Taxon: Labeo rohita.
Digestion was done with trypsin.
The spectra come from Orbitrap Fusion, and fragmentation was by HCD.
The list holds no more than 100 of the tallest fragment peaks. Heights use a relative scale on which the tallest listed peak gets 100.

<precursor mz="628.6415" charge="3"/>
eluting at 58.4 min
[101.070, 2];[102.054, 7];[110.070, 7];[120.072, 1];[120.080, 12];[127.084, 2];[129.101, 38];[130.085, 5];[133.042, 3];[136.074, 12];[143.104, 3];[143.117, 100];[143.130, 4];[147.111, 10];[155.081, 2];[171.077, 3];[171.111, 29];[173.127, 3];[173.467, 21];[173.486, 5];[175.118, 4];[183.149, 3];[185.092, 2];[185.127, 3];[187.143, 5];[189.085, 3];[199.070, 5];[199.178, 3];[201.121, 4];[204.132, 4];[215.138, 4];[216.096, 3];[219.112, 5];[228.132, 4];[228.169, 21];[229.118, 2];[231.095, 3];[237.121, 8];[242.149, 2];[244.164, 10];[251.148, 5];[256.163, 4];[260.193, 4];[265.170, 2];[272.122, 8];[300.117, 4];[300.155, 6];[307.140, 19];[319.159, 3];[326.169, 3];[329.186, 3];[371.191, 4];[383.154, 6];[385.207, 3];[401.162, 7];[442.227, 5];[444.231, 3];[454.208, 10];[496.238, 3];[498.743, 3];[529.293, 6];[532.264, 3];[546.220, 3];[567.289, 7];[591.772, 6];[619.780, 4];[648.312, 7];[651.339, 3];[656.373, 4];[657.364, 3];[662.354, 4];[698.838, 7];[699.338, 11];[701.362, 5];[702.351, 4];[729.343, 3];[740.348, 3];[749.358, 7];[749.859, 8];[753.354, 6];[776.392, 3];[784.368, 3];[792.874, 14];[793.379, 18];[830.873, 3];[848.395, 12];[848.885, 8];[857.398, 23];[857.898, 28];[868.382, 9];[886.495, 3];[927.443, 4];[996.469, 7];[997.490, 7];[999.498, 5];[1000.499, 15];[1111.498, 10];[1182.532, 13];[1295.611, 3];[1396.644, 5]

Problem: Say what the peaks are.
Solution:
y1+ +K 147.11
y2+ +C[Carbamidomethyl] 307.14
y3+ +F 454.21
y4+ +I 567.29
y6+ +GE 753.35
y7+ +D 868.38
y8+ +K 996.47
y8++ 498.74
y9+ +D 1111.50
y10+ +A 1182.53
y10++ 591.77
y11+ +L 1295.61
y11++ 648.31
y12++ +T 698.84
y13++ +T 749.36
y14++ +S 792.87
y15++ +E 857.40
b2+ +GL 171.11
b3+ +E 300.16
b7+ 702.35
y1-H2O+ 129.10
y1-NH3+ 130.09
y13-H2O++ 740.35
y14-NH3++ 784.37
y15-H2O++ 848.40
y15-NH3++ 848.89
b10-NH3+ 999.50
a2+ 143.12
internal ST-H2O 171.08
internal LA 185.13
internal TL-CO 187.14
internal ST 189.09
internal TL 215.14
immonium E 102.05
immonium F 120.08
immonium C(cam) 133.04
y12++ iso1 699.34
y13++ iso1 749.86
y14++ iso1 793.38
y15++ iso1 857.90

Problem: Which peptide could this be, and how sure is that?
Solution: GLESTTLADKDGEIFC[Carbamidomethyl]K (99%)

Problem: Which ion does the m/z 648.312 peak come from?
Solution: m/z 648.312 is identified as y11++, representing the last 11 residues (LADKDGEIFCK), charge 2+.

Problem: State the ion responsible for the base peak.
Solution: Peak m/z 143.117 -> a2+: the first 2 residues (GL), charge 1+, minus CO.

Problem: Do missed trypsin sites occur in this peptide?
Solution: The enzyme failed to cut after K10, giving a count of 1.

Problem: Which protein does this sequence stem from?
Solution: Cysteine and glycine-rich protein 1 (H4Q32_016027, A0ABQ8LGZ6), residues 151 to 167.